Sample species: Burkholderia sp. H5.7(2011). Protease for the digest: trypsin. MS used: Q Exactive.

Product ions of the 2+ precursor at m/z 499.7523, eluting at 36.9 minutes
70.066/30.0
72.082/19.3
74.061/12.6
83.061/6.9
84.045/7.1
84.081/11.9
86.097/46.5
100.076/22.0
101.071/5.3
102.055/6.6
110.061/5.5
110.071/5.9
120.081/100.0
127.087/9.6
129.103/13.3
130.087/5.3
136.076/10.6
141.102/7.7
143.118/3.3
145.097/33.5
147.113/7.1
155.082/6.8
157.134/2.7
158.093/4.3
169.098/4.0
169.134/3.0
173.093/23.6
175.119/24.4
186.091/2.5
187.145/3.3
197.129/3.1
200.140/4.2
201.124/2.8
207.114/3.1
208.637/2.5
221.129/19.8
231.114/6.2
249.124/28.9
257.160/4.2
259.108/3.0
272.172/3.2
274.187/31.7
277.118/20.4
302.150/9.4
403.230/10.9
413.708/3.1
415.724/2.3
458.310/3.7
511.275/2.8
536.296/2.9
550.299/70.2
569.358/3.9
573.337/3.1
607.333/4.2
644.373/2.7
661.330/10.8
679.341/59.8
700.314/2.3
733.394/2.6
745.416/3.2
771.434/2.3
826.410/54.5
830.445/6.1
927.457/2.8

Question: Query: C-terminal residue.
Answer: Arginine, symbol R.

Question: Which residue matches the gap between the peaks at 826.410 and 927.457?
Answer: The two peaks differ by 101.047; this matches threonine (T), residue mass 101.048.

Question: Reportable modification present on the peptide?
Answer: No modification to report.

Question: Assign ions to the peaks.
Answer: y1 +R (175.119) | y2 +V (274.187) | y3 +E (403.230) | y4 +F (550.299) | y5 +E (679.341) | y6 +F (826.410) | y6++ (413.708) | y7 +T (927.457) | b2 +AT (173.093) | y1-NH3 (158.093) | y2-NH3 (257.160) | y5-H2O (661.330) | b2-H2O (155.082) | b3-H2O (302.150) | a2 (145.097) | int TF-CO (221.129) | int TF-H2O (231.114) | int TF (249.124) | int FE-H2O (259.108) | int FE (277.118) | V immonium (72.082) | T immonium (74.061) | E-H2O immonium (84.045) | E immonium (102.055) | F immonium (120.081)

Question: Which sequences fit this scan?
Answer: ATFEFEVR
Certainty: 0.99

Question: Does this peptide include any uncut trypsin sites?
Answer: None present.

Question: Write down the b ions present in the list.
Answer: b2.

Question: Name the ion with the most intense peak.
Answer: The identity of the m/z 120.081 peak is F immonium: the immonium ion of phenylalanine.

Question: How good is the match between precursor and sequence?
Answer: m/z calculated: 499.7507. Resulting error: +3.2 ppm.